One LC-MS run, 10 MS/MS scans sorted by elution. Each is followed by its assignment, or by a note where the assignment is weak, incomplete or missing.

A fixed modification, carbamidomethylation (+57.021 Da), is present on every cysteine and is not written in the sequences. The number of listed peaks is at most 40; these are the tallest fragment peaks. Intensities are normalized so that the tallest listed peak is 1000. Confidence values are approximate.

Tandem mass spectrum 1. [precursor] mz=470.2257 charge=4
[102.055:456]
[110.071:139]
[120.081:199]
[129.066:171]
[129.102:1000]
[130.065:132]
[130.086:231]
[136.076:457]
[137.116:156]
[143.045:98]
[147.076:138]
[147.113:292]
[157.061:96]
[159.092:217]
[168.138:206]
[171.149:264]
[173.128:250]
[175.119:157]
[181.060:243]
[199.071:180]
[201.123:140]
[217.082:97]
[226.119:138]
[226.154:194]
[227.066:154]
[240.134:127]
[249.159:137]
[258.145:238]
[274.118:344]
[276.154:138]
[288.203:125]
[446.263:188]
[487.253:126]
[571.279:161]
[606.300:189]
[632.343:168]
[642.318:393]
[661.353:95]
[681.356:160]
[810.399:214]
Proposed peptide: EDSSPKEETDKWAVEK (prob. 0.90)
Calculated mass: 1876.8691 Da; Error: +2.5 ppm; Cleavages seen: 5 of 15; Protein match: Adipocyte enhancer-binding protein 1 (AEBP1, Q8IUX7)
Annotated peaks: a1+ = 102.055; y1-H2O+ = 129.102; y1-NH3+ = 130.086; y1+ = 147.113; immonium W = 159.092; a2+ = 217.082; b2-H2O+ = 227.066; y2-H2O+ = 258.145; y2+ = 276.154; y4+ = 446.263; y12+++ = 487.253; y5+ = 632.343

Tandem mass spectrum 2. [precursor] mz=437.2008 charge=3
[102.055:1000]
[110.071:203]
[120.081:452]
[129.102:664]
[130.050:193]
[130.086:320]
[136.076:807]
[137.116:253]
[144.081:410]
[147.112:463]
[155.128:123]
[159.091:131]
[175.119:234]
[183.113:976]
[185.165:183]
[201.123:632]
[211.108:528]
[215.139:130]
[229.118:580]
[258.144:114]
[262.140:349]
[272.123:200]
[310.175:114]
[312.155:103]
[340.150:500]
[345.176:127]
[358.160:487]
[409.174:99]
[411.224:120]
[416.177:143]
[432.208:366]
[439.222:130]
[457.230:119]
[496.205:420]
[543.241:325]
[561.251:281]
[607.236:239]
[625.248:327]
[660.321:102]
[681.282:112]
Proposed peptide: EVEVEVESM(ox)DK (prob. 0.99)
Calculated mass: 1308.5755 Da; Error: +3.9 ppm; Cleavages seen: 8 of 10; Protein match: Staphylococcal nuclease domain-containing protein 1 (SND1, Q7KZF4)
Annotated peaks: a1+ = 102.055; y1-H2O+ = 129.102; y1-NH3+ = 130.086; y1+ = 147.112; a2+ = 201.123; b2-H2O+ = 211.108; b2+ = 229.118; y2+ = 262.140; b3-H2O+ = 340.150; y3-CH4SO+ = 345.176; b3+ = 358.160; y3+ = 409.174; y4-CH4SO+ = 432.208; b4-H2O+ = 439.222; b4+ = 457.230; y4+ = 496.205; y5-CH4SO+ = 561.251; y5-H2O+ = 607.236; y5+ = 625.248; y6-CH4SO+ = 660.321

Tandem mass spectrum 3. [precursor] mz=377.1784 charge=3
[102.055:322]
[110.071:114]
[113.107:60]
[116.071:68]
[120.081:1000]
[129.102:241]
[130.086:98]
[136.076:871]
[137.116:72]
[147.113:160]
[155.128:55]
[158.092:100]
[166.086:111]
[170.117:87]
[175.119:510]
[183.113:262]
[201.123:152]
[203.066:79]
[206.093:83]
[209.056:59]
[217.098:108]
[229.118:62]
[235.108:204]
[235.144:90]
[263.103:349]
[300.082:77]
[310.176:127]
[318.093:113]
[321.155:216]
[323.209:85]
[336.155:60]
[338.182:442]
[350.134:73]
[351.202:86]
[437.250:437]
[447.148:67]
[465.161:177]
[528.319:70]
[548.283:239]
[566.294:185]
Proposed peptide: FDSDVEVYR (prob. 0.99)
Calculated mass: 1128.5088 Da; Error: +4.1 ppm; Cleavages seen: 7 of 8; Protein match: HLA class II histocompatibility antigen, DQ beta 1 chain (HLA-DQB1, P01920)
Annotated peaks: immonium E = 102.055; immonium F = 120.081; immonium Y = 136.076; y1-NH3+ = 158.092; y1+ = 175.119; int. VE-CO = 201.123; int. DS = 203.066; int. VE = 229.118; a2+ = 235.108; b2+ = 263.103; int. DSD-H2O = 300.082; int. DSD = 318.093; y2-NH3+ = 321.155; y2+ = 338.182; b3+ = 350.134; y3+ = 437.250; b4-H2O+ = 447.148; b4+ = 465.161; y4-H2O+ = 548.283; y4+ = 566.294

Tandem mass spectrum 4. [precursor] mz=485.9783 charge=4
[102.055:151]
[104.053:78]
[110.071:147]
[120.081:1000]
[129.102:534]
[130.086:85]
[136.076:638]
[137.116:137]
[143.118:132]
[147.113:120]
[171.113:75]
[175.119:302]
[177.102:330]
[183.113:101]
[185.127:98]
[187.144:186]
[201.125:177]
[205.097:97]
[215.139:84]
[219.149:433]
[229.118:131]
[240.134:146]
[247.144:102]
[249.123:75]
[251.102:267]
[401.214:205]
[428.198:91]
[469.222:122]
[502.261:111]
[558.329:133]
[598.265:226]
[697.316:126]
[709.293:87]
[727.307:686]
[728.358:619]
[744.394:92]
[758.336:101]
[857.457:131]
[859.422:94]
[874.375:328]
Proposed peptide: GFTGIDSDYEKPETPER (prob. 0.90)
Calculated mass: 1939.8800 Da; Error: +2.1 ppm; Cleavages seen: 5 of 16; Protein match: Bifunctional 3'-phosphoadenosine 5'-phosphosulfate synthase 2 (PAPSS2, O95340)
Annotated peaks: immonium E = 102.055; immonium F = 120.081; immonium Y = 136.076; int. GI-CO = 143.118; int. GI = 171.113; y1+ = 175.119; a2+ = 177.102; int. ID-CO = 201.125; b2+ = 205.097; int. ID = 229.118; int. FT = 249.123; y3+ = 401.214; y4+ = 502.261; b11-H2O++ = 598.265; y6+ = 728.358

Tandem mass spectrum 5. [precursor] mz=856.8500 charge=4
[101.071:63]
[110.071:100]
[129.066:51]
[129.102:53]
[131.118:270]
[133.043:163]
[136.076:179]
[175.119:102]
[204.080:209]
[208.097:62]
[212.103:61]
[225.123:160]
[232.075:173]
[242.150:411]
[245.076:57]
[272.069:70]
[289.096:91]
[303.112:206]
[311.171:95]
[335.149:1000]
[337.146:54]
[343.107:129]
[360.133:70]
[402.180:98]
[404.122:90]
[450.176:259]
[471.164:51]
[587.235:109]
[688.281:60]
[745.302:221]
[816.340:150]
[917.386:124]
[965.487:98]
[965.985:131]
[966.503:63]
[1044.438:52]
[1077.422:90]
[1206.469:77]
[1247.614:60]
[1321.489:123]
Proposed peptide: IQCAAGYEQSEHNVCQDIDECTAGTHN(deam)CR (prob. 0.90)
Calculated mass: 3423.3609 Da; Error: +2.9 ppm; Cleavages seen: 13 of 28; Protein match: EGF-containing fibulin-like extracellular matrix protein 1 (EFEMP1, Q12805)
Annotated peaks: immonium Q = 101.071; immonium H = 110.071; int. AG = 129.066; immonium C(cam) = 133.043; immonium Y = 136.076; y1+ = 175.119; int. CA-CO = 204.080; b2-NH3+ = 225.123; int. CA = 232.075; b2+ = 242.150; int. DE = 245.076; int. QC = 289.096; int. CAA = 303.112; y2+ = 335.149; int. QCA = 360.133; b3+ = 402.180; int. CQD = 404.122; y3+ = 450.176; y4+ = 587.235; y5+ = 688.281; y6+ = 745.302; y7+ = 816.340; y8+ = 917.386; y9+ = 1077.422; y10+ = 1206.469; y11+ = 1321.489

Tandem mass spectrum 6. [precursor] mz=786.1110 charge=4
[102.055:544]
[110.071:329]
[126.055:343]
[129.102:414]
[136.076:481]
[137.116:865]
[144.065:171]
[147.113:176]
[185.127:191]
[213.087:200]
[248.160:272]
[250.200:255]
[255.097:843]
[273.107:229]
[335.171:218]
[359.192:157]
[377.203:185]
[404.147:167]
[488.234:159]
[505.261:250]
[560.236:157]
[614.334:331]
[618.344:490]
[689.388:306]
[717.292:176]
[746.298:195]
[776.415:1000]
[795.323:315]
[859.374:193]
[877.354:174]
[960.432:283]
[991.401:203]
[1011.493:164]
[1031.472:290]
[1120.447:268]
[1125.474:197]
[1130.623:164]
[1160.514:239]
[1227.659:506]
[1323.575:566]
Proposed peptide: (ac)-TEMSEKENEPDDAATHSPPGTVSALQETK (prob. 0.99)
Calculated mass: 3140.4092 Da; Error: +1.8 ppm; Cleavages seen: 15 of 28; Protein match: SH3 and cysteine-rich domain-containing protein 2 (STAC2, Q6ZMT1)
Annotated peaks: immonium E = 102.055; immonium H = 110.071; y1-H2O+ = 129.102; b1+ = 144.065; y1+ = 147.113; int. AL = 185.127; int. PD = 213.087; y2+ = 248.160; b2-H2O+ = 255.097; b2+ = 273.107; y3-H2O+ = 359.192; y3+ = 377.203; b3+ = 404.147; y4-NH3+ = 488.234; y4+ = 505.261; y12++ = 614.334; y5+ = 618.344; y6+ = 689.388; y7+ = 776.415; b14++ = 795.323; b7+ = 877.354; b8+ = 991.401; y20++ = 1011.493; b9+ = 1120.447; y12+ = 1227.659

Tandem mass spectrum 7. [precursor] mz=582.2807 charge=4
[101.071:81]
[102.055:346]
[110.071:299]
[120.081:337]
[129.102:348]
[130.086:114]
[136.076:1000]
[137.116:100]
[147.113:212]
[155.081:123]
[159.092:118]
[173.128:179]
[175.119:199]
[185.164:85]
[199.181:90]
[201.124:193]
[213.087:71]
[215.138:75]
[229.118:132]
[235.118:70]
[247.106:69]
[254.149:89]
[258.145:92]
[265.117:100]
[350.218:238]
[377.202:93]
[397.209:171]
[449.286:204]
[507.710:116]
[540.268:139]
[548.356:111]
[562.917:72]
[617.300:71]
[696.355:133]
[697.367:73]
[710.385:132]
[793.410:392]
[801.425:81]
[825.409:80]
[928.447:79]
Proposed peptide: VIHVVTSEM(ox)DNYEPGVYTEK (prob. 0.90)
Calculated mass: 2325.0835 Da; Error: +4.4 ppm; Cleavages seen: 8 of 19; Protein match: Catenin alpha-1 (CTNNA1, P35221)
Annotated peaks: immonium E = 102.055; immonium H = 110.071; y1-H2O+ = 129.102; y1-NH3+ = 130.086; immonium Y = 136.076; y1+ = 147.113; int. PG = 155.081; int. VT-CO = 173.128; a2+ = 185.164; int. VT = 201.124; int. YT-H2O = 247.106; int. PGV = 254.149; y2-H2O+ = 258.145; int. YT = 265.117; b3+ = 350.218; y3+ = 377.202; y7++ = 397.209; b4+ = 449.286; y4+ = 540.268; b5+ = 548.356; y6+ = 696.355; y7+ = 793.410

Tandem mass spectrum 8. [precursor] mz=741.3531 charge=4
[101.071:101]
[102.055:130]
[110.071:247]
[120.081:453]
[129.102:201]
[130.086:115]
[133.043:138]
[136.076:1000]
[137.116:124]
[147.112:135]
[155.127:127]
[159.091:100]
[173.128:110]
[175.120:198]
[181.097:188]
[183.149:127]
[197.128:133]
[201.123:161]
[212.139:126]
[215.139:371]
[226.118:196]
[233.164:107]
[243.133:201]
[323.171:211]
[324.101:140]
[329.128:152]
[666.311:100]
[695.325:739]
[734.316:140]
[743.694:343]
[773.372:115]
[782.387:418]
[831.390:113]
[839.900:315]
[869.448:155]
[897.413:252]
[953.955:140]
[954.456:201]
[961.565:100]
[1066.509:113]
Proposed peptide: EIYCPAPPQIDN(deam)GIIQGERDHYGYR (prob. 0.90)
Calculated mass: 2961.3716 Da; Error: +4.0 ppm; Cleavages seen: 9 of 24; Protein match: Complement decay-accelerating factor (CD55, P08174)
Annotated peaks: immonium Q = 101.071; a1+ = 102.055; immonium H = 110.071; immonium C(cam) = 133.043; immonium Y = 136.076; y1+ = 175.120; a2+ = 215.139; int. PQ = 226.118; b2+ = 243.133; int. PPQ = 323.171; int. YC = 324.101; int. CPA = 329.128; int. PPQIDN(deam) = 666.311; y5+ = 695.325; b6+ = 734.316; y19+++ = 743.694; y13++ = 782.387; y14-NH3++ = 831.390; y14++ = 839.900; y15++ = 897.413; y16++ = 953.955; y16++ isotope = 954.456; y18++ = 1066.509

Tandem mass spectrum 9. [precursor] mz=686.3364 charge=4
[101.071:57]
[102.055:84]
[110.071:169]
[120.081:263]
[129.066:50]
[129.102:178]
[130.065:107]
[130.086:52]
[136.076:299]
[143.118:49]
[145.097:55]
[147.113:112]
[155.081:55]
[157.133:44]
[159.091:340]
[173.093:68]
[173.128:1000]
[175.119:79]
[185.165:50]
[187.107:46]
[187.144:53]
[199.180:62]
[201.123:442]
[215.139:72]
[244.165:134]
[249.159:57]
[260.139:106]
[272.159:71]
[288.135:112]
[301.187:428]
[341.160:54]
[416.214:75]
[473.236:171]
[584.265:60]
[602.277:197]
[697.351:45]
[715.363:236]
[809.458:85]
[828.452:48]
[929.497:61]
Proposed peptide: SLATWENENKIHCTQTLLEGDGPK isolated at M+1 (prob. 0.45); SLATWEN(deam)ENKIHCTQTLLEGDGPK (prob. 0.20); SLATWENEN(deam)KIHCTQTLLEGDGPK (prob. 0.20); SLATWENENKIHCTQ(deam)TLLEGDGPK (prob. 0.10)
Protein match: Cellular retinoic acid-binding protein 1 (CRABP1, P29762)
Annotated peaks (top candidate): immonium Q = 101.071; immonium E = 102.055; immonium H = 110.071; y1-H2O+ = 129.102; y1-NH3+ = 130.086; int. AT-CO = 145.097; y1+ = 147.113; int. GP = 155.081; immonium W = 159.091; int. AT = 173.093; a2+ = 173.128; int. TL-CO = 187.144; b2+ = 201.123; int. TL = 215.139; y2+ = 244.165; int. TW-CO = 260.139; b3+ = 272.159; int. TW = 288.135; y3+ = 301.187; y4+ = 416.214; y5+ = 473.236; y6-H2O+ = 584.265; y6+ = 602.277; y7-H2O+ = 697.351; y7+ = 715.363; y8+ = 828.452; y9+ = 929.497

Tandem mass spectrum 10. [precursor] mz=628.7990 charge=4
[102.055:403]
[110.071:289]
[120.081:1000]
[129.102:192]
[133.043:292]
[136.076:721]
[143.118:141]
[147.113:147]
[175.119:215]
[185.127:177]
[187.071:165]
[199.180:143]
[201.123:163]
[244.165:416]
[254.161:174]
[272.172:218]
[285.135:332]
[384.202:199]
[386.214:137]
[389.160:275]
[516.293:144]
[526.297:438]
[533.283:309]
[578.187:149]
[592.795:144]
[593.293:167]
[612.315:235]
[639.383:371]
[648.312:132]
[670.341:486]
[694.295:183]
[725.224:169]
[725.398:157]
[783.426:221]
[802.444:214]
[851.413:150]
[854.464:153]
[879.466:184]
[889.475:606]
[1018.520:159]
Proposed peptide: FHVN(deam)LLCGEEQGSDAALHFNPR (prob. 0.99)
Calculated mass: 2511.1601 Da; Error: +2.7 ppm; Cleavages seen: 12 of 21; Protein match: Galectin-7 (LGALS7, P47929)
Annotated peaks: immonium E = 102.055; immonium H = 110.071; immonium F = 120.081; immonium C(cam) = 133.043; y1+ = 175.119; y2-H2O+ = 254.161; y2+ = 272.172; b2+ = 285.135; b3+ = 384.202; y3+ = 386.214; y4+ = 533.283; y11++ = 592.795; y11++ isotope = 593.293; b5+ = 612.315; y12-NH3++ = 648.312; y5+ = 670.341; b6+ = 725.398; y6+ = 783.426; y7+ = 854.464

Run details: The sample originates from Homo sapiens. Recorded for this sample: material: breast tumour tissue (FFPE) spiked with super-SILAC mix. Cleaved with trypsin. Dissociation method: HCD.